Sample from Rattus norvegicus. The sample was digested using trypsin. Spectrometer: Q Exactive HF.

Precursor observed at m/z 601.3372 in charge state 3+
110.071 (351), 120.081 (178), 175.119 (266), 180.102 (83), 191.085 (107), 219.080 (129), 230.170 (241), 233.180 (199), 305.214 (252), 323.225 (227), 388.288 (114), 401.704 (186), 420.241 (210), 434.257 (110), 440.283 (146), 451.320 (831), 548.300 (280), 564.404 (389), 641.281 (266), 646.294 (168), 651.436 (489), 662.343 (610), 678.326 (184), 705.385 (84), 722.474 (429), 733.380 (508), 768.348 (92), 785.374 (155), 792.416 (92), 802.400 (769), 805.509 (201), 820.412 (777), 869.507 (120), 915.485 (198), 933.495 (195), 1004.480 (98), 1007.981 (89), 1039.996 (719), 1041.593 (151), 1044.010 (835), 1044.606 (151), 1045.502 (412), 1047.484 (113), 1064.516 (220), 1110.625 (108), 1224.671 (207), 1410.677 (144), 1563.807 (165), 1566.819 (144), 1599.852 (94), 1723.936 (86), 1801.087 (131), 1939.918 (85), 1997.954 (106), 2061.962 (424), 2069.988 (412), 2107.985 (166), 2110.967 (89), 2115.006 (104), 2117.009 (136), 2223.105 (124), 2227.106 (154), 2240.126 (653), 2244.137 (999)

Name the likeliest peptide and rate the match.
[TMTpro]-DQNASIM[Oxidation]ASLK[TMTpro] 99%

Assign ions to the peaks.
451.320 y1; 820.412 b5; 802.400 b5-H2O; 662.343 b3; 733.380 b4; 651.436 y3; 722.474 y4; 564.404 y2; 548.300 b2; 305.214 intact tag; 420.241 b1; 805.509 y5-CH4SO; 915.485 b6-H2O; 933.495 b6; 869.507 y5; 792.416 a5; 705.385 a4

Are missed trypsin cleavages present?
Count: 0.

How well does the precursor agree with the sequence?
The calculated m/z comes out at 601.3373, for an error of -0.2 ppm.

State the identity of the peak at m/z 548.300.
The signal at m/z 548.300 is annotated b2: the first 2 residues (DQ), charge 1+.

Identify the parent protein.
Microtubule-associated protein 6 (Map6, Q63560), residues 791 to 801.